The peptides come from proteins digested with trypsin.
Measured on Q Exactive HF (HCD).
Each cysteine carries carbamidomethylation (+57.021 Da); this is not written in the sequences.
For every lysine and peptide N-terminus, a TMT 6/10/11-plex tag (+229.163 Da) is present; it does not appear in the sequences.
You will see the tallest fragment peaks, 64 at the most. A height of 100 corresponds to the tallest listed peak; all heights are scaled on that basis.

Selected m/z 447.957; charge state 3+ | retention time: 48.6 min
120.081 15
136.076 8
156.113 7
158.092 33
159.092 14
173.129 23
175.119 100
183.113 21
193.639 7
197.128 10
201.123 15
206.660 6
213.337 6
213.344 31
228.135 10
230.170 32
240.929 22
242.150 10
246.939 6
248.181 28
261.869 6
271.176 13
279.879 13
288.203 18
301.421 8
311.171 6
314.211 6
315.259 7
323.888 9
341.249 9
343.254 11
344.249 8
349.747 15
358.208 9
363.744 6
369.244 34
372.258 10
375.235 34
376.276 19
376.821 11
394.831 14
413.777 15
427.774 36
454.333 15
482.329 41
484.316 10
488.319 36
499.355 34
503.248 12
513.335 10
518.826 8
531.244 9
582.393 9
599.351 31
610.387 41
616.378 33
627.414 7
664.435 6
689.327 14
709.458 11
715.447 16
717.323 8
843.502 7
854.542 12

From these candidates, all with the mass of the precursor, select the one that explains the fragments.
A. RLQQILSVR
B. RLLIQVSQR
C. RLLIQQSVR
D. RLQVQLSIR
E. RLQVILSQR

Option: D; peptide: RLQVQLSIR. Matched b and y ions stand at 7 for A, 4 for B, 4 for C, 15 for D and 9 for E.

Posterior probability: 0.99
Assignments:
  158.092 y1-17
  173.129 internal LS-28
  175.119 y1
  183.113 internal LS-18
  193.639 b1^2
  201.123 internal LS
  228.135 internal QV
  230.170 tag ion
  242.150 internal LQ
  271.176 y2-17
  288.203 y2
  314.211 b3^2
  358.208 y3-17
  363.744 b4^2
  375.235 y3
  427.774 b5^2
  482.329 b2-17
  484.316 b6^2
  488.319 y4
  499.355 b2
  518.826 b7-18^2
  599.351 y5-17
  610.387 b3-17
  616.378 y5
  627.414 b3
  709.458 b4-17
  715.447 y6
  843.502 y7
  854.542 b5